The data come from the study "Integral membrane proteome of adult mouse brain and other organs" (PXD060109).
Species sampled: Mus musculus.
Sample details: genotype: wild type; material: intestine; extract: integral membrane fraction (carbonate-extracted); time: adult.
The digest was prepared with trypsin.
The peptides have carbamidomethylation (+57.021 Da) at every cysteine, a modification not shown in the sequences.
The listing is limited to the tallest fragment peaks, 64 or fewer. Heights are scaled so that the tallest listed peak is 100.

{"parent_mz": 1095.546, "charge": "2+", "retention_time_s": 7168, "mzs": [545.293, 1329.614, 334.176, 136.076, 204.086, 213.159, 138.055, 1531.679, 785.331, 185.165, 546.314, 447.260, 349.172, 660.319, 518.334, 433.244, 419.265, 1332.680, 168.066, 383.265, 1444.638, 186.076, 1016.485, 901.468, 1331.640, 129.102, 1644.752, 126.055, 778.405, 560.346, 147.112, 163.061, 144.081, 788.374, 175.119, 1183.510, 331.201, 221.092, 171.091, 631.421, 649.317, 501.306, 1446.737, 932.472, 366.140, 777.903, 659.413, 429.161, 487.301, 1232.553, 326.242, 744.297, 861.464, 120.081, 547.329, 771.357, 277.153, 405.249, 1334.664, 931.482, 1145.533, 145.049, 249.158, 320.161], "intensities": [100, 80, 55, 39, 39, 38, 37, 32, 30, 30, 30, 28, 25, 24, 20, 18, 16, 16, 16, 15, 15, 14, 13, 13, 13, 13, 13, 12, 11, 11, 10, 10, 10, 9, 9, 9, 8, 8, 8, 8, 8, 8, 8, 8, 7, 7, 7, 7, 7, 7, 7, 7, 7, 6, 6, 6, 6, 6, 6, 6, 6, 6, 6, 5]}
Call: LVLGYLSDPSEDLQDPVSDK
Confidence in the match: 99%
Other candidates: none close
Mods: none; Chemical formula: C96H152N22O36; Calculated mass: 2189.0740 Da; Bond coverage: 16 of 19; Order not fixed by the main ion series: L1-V2, P16-V17, S18-D19
Interpreted peaks: 129.102 [y1-18], 136.076 [Imm-Y], 147.112 [y1], 185.165 [a2], 213.159 [b2], 221.092 [GY internal], 249.158 [YL-28 internal], 277.153 [YL internal], 326.242 [b3], 334.176 [LGY internal], 349.172 [y3], 383.265 [b4], 429.161 [DPSE internal], 433.244 [VLGY internal], 447.260 [LGYL internal], 545.293 [y5], 631.421 [a6], 659.413 [b6], 660.319 [y6], 771.357 [y7-17], 788.374 [y7], 861.464 [b8], 901.468 [y8], 1016.485 [y9], 1145.533 [y10], 1232.553 [y11], 1329.614 [y12], 1444.638 [y13], 1531.679 [y14], 1644.752 [y15]